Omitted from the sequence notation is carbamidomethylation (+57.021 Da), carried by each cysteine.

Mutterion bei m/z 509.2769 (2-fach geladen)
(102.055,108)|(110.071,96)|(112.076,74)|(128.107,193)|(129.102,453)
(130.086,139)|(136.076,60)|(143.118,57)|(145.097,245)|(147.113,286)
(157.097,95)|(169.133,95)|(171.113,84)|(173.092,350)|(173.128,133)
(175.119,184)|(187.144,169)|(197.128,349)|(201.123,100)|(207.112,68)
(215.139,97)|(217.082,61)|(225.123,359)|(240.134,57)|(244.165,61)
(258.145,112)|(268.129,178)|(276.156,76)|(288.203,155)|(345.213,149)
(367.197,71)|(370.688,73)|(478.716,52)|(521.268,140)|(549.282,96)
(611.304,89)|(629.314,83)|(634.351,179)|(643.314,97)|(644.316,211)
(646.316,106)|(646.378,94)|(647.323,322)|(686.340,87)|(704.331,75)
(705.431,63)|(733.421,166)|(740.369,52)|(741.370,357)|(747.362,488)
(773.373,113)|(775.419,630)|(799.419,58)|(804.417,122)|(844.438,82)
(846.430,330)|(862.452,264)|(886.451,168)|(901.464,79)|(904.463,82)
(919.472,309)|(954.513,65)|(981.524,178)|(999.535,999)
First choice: [+42.0106]-LSKEEIEK
Confidence in the match: 85%
Also possible: nothing close
Precursor mass error: +0.3 ppm; Bond coverage: 6 of 7; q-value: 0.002; Measured neutral mass: 1016.539 Da
Annotation:
775.419	y6
129.102	y1-H2O
225.123	b2-H2O
647.323	y5
147.113	y1
862.452	y7
128.107	a1
130.086	y1-NH3
258.145	y2-H2O
102.055	imm. E
215.139	a2
611.304	b5-H2O
629.314	b5
844.438	y7-H2O
276.156	y2

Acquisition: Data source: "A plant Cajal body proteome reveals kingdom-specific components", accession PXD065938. Material from Nicotiana benthamiana was analysed. Recorded for this sample: material: leaf nuclear fractions and isolated Cajal bodies; extract: fluorescence-activated sorted nuclei and particles, crosslink reversed; method: label-free, Orbitrap Exploris 480, top20 HCD; pooled peak list. The peptides result from digestion with trypsin. The software merged each recognised isotope cluster into one peak at charge 1.